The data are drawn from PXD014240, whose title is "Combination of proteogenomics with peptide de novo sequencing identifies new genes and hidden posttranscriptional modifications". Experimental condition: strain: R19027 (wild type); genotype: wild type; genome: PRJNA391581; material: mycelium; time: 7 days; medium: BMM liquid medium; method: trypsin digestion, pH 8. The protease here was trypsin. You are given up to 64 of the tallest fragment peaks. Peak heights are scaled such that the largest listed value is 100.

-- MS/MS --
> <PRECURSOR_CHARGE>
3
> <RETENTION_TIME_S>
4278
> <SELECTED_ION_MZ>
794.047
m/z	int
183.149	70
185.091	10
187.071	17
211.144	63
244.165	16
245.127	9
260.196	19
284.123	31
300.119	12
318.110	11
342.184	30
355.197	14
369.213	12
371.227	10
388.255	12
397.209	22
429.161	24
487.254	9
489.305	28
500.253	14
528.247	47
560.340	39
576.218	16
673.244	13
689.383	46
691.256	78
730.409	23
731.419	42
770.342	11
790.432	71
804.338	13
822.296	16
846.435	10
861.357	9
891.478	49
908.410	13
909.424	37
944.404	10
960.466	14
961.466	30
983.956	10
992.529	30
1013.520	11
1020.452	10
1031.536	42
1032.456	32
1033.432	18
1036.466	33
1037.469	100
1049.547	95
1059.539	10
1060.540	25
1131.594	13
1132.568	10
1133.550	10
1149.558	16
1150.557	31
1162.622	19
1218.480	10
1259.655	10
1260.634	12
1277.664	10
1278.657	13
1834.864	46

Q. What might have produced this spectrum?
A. {"GEPIMPSDEFDLGTTTEATQLK": "secure"}

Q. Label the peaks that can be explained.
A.
260.196 y2+
388.255 y3+
489.305 y4+
560.340 y5+
689.383 y6+
790.432 y7+
891.478 y8+
992.529 y9+
1049.547 y10+
1162.622 y11+
1277.664 y12+
187.071 b2+
284.123 b3+
397.209 b4+
528.247 b5+
371.227 y3-NH3+
1031.536 y10-H2O+
1259.655 y12-H2O+
1260.634 y12-NH3+
1834.864 y17-H2O+
983.956 y18-NH3++
369.213 a4+
500.253 a5+
183.149 PI-CO internal
185.091 PS internal
211.144 PI internal
300.119 PSD internal
342.184 PIM internal
429.161 PSDE internal
691.256 PSDEFD internal
1278.657 y12+ M+1
Probable co-eluting peptide: NAIEHDDIQIVAVNDPFIEPK/3 at m/z 793.07, with y2+ 244.165, y6+ 730.409, b8+ 908.410, b9+ 1036.466, b10+ 1149.558